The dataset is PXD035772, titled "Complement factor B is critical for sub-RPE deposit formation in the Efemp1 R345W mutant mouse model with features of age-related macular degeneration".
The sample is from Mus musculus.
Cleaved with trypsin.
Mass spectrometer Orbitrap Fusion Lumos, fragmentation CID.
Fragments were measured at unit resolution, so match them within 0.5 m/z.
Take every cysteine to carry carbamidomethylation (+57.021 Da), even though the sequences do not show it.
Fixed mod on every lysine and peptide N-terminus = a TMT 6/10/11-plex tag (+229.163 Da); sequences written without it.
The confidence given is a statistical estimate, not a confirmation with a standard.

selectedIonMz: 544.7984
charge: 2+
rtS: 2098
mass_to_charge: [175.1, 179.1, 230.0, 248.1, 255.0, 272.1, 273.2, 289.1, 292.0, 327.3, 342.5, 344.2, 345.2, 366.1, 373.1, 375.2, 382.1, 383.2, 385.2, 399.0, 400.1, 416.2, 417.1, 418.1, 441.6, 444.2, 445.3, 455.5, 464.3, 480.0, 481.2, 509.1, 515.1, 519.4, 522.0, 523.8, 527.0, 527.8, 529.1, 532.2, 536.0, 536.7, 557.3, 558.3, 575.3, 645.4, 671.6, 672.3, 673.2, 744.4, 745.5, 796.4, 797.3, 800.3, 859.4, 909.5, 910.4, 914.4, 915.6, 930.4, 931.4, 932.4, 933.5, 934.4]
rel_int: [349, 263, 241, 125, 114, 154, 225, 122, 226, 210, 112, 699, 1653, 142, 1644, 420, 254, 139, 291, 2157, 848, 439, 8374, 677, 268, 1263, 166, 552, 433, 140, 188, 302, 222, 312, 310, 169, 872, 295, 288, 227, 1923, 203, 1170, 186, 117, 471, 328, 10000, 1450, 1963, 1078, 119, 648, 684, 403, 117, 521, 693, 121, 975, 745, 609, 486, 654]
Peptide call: DVLDQNR - 0.50; DVIDQNR - 0.50
Peak identities (first sequence):
- 672.3: b4
- 417.1: y3
- 744.4: y6
- 536.0: precursor-H2O²⁺
- 345.2: b1
- 373.1: y6²⁺
- 673.2: b4 iso1
- 444.2: b2
- 557.3: b3
- 745.5: y6 iso1
- 914.4: b6
- 800.3: b5
- 418.1: y3 iso1
- 645.4: y5
- 416.2: a2
- 175.1: y1
- 532.2: y4
- 515.1: y4-NH3
- 558.3: b3 iso1
- 445.3: b2 iso1
- 289.1: y2
- 915.6: b6 iso1